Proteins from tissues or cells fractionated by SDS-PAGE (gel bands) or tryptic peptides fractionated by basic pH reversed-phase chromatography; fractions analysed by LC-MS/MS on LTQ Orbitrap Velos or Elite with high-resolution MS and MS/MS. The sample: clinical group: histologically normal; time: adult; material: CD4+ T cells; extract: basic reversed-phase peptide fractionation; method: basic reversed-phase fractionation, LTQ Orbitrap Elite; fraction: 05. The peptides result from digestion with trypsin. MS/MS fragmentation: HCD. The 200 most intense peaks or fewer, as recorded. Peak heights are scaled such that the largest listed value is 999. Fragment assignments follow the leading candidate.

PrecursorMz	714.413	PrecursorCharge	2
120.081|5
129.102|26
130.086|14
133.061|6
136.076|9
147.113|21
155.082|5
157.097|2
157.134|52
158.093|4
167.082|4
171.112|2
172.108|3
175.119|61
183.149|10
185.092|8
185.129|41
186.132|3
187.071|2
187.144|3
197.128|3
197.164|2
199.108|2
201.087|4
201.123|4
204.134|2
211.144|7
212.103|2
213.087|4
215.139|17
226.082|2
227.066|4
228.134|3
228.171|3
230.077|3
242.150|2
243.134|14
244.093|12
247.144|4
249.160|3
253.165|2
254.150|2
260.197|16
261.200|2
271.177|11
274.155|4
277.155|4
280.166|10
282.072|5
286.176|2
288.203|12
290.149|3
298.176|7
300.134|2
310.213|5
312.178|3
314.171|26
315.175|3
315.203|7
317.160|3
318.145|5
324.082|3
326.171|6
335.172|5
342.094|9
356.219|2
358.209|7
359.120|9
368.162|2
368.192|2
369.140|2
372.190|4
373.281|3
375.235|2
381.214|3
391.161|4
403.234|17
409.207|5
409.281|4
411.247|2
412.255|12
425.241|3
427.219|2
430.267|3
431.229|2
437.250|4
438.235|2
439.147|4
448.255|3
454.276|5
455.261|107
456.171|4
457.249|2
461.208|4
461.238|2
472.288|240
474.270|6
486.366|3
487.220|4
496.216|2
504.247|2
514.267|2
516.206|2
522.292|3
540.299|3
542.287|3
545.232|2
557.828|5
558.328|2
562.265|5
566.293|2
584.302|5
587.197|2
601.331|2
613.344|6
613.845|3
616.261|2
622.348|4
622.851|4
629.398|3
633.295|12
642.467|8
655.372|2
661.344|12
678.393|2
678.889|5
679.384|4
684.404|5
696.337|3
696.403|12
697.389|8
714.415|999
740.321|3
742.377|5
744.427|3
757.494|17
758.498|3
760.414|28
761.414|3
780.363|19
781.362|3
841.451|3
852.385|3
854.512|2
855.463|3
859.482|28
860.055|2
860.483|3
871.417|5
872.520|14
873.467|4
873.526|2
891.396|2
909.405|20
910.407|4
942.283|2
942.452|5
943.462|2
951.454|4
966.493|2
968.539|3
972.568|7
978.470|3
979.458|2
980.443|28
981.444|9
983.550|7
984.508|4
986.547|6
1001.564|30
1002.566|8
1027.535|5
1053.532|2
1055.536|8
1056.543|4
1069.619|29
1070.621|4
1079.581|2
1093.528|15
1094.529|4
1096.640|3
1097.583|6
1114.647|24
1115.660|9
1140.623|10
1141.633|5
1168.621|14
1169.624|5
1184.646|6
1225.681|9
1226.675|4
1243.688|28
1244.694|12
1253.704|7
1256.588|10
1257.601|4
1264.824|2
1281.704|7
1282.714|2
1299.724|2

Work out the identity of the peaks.
157.134 is a(2); 185.129 is b(2); 1001.564 is y(8); 1243.688 is y(10); 129.102 is y(1)-18; 314.171 is b(3); 1114.647 is y(9); 147.113 is y(1); 757.494 is y(6); 260.197 is y(2); 130.086 is y(1)-17; 872.520 is y(7); 1168.621 is b(10); 1244.694 is y(10)+i; 1140.623 is a(10); 1225.681 is y(10)-18; 1115.660 is y(9)+i; 1002.566 is y(8)+i; 1055.536 is b(9); 642.467 is y(5); 1253.704 is a(11); 1281.704 is b(11); 983.550 is y(8)-18; 613.344 is y(10)-18^2; 942.452 is b(8); 678.889 is y(11)^2; 1169.624 is b(10)+i; 1141.633 is a(10)+i; 557.828 is y(9)^2; 622.348 is y(10)^2; 622.851 is y(10)^2+i; 1226.675 is y(10)-18+i; 1056.543 is b(9)+i; 1096.640 is y(9)-18; 373.281 is y(3); 758.498 is y(6)+i; 486.366 is y(4); 315.175 is b(3)+i; 613.845 is y(10)-18^2+i; 186.132 is b(2)+i; 854.512 is y(7)-18; 261.200 is y(2)+i; 1282.714 is b(11)+i; 943.462 is b(8)+i; 558.328 is y(9)^2+i; 516.206 is EN[Deamidated]DR internal; 286.176 is a(3); 356.219 is LEL internal; 873.526 is y(7)+i

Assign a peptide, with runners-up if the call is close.
ALELEN[Deamidated]DRLLLK
Probability: 90%

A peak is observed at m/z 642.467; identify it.
That peak, m/z 642.467, is y(5): the last 5 residues (RLLLK), charge 1+.

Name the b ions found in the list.
b2, b3, b8, b9, b10 and b11.

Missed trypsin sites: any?
n = 1; after R8.

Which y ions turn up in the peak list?
y1, y2, y3, y4, y5, y6, y7, y8, y9, y10 and y11.